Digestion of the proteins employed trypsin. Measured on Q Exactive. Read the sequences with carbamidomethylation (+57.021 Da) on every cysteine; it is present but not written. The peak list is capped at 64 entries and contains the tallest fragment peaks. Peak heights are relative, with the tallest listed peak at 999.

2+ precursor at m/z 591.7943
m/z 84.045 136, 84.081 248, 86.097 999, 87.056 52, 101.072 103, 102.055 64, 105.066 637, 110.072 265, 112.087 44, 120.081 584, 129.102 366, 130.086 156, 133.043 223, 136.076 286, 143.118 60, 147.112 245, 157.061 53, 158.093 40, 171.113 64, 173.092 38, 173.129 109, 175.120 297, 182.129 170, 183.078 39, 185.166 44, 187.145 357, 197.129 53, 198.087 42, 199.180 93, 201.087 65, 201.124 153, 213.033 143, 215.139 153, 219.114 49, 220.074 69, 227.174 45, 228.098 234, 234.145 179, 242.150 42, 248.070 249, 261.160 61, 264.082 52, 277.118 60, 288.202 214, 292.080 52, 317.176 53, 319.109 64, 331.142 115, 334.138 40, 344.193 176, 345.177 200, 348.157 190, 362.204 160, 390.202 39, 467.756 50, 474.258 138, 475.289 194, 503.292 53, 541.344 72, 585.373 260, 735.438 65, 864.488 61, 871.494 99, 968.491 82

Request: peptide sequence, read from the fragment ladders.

From precursor m/z 591.7943 and charge 2+, the neutral mass comes to 1181.574 Da.

y series, C-terminal residue first, counted from water plus a proton (19.018):
y1 147.112: +128.094 = K
y2 234.145: +87.033 = S
y3 362.204: +128.059 = Q
y4 475.289: +113.085 = L/I
y6 735.438: +260.149 = possibly F + L/I
y7 864.488: +129.050 = E
MH+ minus the last y ion: 318.09 = an unassigned stretch

b series (read from the N-terminus; start 1.007, a proton):
b2 248.070: +247.063 = possibly C(+57.02) + S
b3 319.109: +71.039 = A

Combined: (247.063 Da)AE(260.149 Da)LQSK. These steps give only the mass of each gap. I and L are not distinguished.

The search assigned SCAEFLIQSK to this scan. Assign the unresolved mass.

SC(+57.02) accounts for the 247.063 gap (calc. 247.063).
FL accounts for the 260.149 gap (calc. 260.152).
Calculated mass 1181.575 Da; observed 1181.574 Da.

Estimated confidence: 99%
Fragment assignments: 147.11 is y1 +K, 234.15 is y2 +S, 362.20 is y3 +Q, 475.29 is y4 +I, 735.44 is y6 +FL, 864.49 is y7 +E, 248.07 is b2 +SC, 319.11 is b3 +A, 129.10 is y1-H2O, 130.09 is y1-NH3, 344.19 is y3-H2O, 345.18 is y3-NH3, 220.07 is a2, 348.16 is int. AEF, 390.20 is int. EFL, 84.05 is imm(E-H2O), 84.08 is imm(K-NH3), 86.10 is imm(L/I), 101.07 is imm(Q), 102.06 is imm(E), 120.08 is imm(F), 133.04 is imm(C(cam))